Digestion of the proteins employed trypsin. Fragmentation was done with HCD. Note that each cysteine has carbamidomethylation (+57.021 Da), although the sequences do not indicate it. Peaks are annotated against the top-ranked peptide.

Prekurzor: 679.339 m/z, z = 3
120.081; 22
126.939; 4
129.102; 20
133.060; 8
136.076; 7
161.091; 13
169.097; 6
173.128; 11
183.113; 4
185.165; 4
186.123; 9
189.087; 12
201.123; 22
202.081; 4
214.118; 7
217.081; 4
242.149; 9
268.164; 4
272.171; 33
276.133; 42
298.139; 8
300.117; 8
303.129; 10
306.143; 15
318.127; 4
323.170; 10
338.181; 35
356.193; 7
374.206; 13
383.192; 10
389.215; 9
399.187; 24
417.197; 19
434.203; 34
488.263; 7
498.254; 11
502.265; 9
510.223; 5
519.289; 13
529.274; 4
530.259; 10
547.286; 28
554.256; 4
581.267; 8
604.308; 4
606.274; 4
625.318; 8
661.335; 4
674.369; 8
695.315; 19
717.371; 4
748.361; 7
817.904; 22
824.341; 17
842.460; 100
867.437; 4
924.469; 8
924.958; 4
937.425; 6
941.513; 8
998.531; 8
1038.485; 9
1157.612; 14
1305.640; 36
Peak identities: 338.181 (y2 +YR) | 510.223 (y4 +GD) | 581.267 (y5 +A) | 695.315 (y6 +N) | 824.341 (y7 +E) | 937.425 (y8 +L) | 1038.485 (y9 +T) | 1305.640 (y12 +PGL) | 717.371 (y13(2+) +K) | 817.904 (y15(2+) +SN) | 867.437 (y16(2+) +V) | 924.469 (y17(2+) +N) | 189.087 (b2 +TS) | 303.129 (b3 +N) | 998.531 (b10) | 161.091 (a2) | 268.164 (int. PGL) | 136.076 (immonium Y)
Top candidate: TSNVSNKPGLTLENAGDYR (prob. 0.99)
Modifications: none
Formula: C85H138N26O32
Calculated mass: 2034.9970 Da
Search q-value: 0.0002
Residues whose order the peaks leave open: T1-S2, S5-N6, P8-L10, G16-D17, Y18-R19